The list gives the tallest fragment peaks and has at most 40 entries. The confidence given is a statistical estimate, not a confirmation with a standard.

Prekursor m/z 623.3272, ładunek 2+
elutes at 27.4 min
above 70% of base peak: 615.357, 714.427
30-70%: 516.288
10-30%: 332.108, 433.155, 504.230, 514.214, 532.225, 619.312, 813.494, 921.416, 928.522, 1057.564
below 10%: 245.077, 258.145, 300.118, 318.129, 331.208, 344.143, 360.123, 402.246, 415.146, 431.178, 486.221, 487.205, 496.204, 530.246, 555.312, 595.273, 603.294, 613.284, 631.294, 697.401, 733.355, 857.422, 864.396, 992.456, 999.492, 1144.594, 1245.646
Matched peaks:
245.077 internal ED
300.118 b3-H2O
318.129 b3
331.208 y3
332.108 internal SED
344.143 internal EDV
402.246 y4
415.146 b4-H2O
431.178 internal SEDV
433.155 b4
504.230 a5
514.214 b5-H2O
516.288 y5
532.225 b5
603.294 a6
613.284 b6-H2O
615.357 y6
631.294 b6
697.401 y7-NH3
714.427 y7
813.494 y8
928.522 y9
1057.564 y10
1144.594 y11
1245.646 precursor
Assignment: TSEDVVVNAVGR, confident
Modifications: none; Molecular formula: C51H88N16O20; Monoisotopic mass: 1244.6361 Da; Intensity explained: 84%; Bond coverage: 9 of 11; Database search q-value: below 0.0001; From protein: UDP-galactopyranose mutase (CCNA_00465, A0A0H3C4Q9); Location: 137-148; Protein's organism: Caulobacter vibrioides; Measured neutral mass: 1244.640 Da; Order not shown by the fragments: V10-R12

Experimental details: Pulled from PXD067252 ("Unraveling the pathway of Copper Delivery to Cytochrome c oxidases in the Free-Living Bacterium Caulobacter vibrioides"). The sample was prepared from Caulobacter vibrioides NA1000. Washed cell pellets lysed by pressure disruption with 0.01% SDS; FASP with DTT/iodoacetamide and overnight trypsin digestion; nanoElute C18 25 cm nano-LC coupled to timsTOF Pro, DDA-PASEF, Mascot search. The sample: strain: NA1000; material: whole cells. Enzyme: trypsin. Instrument for these spectra: timsTOF Pro.